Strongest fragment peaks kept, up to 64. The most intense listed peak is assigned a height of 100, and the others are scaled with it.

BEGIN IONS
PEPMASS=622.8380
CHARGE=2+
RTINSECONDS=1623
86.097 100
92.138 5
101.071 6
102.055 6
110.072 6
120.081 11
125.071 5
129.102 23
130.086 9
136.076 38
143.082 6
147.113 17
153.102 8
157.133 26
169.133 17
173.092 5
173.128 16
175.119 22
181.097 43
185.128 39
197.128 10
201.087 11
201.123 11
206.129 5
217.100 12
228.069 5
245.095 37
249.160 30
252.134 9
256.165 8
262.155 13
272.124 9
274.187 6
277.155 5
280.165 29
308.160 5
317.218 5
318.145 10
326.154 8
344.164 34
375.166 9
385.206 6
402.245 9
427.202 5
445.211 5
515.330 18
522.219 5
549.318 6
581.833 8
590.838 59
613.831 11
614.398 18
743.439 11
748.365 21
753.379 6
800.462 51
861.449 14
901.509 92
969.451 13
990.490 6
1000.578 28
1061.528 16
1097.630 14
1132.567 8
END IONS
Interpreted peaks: 175.119 = y1, 274.187 = y2, 402.245 = y3, 515.330 = y4, 614.398 = y5, 743.439 = y6, 800.462 = y7, 901.509 = y8, 1000.578 = y9, 1097.630 = y10, 549.318 = y10 2+, 245.095 = b2, 344.164 = b3, 445.211 = b4, 181.097 = b2-CH4SO, 280.165 = b3-CH4SO, 326.154 = b3-H2O, 427.202 = b4-H2O, 217.100 = a2, 590.838 = p-CH4SO 2+, 613.831 = p-H2O 2+, 169.133 = int(PV-CO), 173.128 = int(VT-CO), 197.128 = int(PV), 201.123 = int(VT), 86.097 = immonium L/I, 101.071 = immonium Q, 102.055 = immonium E
Peptide call: M[Oxidation]PVTGEVLQVR
ID confidence: 99%
Modifications: oxidation on M1; Precursor error: +1.6 ppm; Share of listed intensity explained: 62%; Backbone bonds with an ion: 10 of 10; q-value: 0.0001; Precursor neutral mass: 1243.661 Da; Order not fixed by the main ion series: none

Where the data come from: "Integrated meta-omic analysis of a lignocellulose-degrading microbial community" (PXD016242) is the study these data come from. The proteins had been digested by trypsin. MS2 spectra: HCD, acquired on Q Exactive.